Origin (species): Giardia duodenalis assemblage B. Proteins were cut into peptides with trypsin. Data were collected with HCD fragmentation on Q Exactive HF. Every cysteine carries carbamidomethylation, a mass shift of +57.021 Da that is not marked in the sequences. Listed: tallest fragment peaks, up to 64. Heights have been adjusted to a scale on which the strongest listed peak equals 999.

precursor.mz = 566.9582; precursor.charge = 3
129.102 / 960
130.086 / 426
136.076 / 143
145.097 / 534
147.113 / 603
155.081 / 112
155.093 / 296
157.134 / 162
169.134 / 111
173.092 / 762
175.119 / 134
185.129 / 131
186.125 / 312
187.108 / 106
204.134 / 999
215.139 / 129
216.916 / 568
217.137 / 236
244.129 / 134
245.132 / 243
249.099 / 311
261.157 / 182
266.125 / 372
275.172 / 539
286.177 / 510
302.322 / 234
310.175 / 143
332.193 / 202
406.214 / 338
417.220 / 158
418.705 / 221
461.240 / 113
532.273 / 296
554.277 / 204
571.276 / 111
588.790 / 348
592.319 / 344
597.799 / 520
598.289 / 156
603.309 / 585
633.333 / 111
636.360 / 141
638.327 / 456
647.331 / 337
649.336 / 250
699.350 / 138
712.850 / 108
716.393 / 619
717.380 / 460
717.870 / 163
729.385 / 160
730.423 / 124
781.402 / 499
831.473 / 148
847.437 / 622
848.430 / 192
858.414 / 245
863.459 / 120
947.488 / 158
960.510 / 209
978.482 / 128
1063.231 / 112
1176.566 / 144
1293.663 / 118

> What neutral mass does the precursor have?
1697.853 Da [(m/z − 1.00728) × 3].

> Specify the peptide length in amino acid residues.
16 residues.

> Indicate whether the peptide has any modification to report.
No, none.

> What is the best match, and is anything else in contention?
HQALRDDTLGSVMAGK, confident, 99%

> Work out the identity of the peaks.
y2 (204.134) | y1-H2O (129.102) | y1 (147.113) | y3 (275.172) | b11 2+ (597.799) | y15 2+ (781.402) | y14 2+ (717.380) | b12-H2O 2+ (638.327) | y1-NH3 (130.086) | b2 (266.125) | b11-H2O 2+ (588.790) | y6 (592.319) | y4 (406.214) | b12 2+ (647.331) | y2-H2O (186.125) | b2-NH3 (249.099) | y7 (649.336) | b7 2+ (418.705) | b10 2+ (554.277) | internal AL-CO (157.134) | b11-H2O (1176.566) | internal GSV (244.129) | internal AL (185.129) | internal TL (215.139) | y10 (978.482) | y9 (863.459) | b12 (1293.663) | b13 2+ (712.850) | y2-NH3 (187.108)

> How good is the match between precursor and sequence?
Since the calculated m/z is 566.9579, the error works out to +0.5 ppm.

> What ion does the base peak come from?
m/z 204.134, ion y2, the last 2 residues (GK), charge 1+.

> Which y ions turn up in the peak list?
y1, y2, y3, y4, y6, y7, y9, y10, y14 and y15.

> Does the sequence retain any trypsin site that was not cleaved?
Yes; the enzyme missed 1, after R5.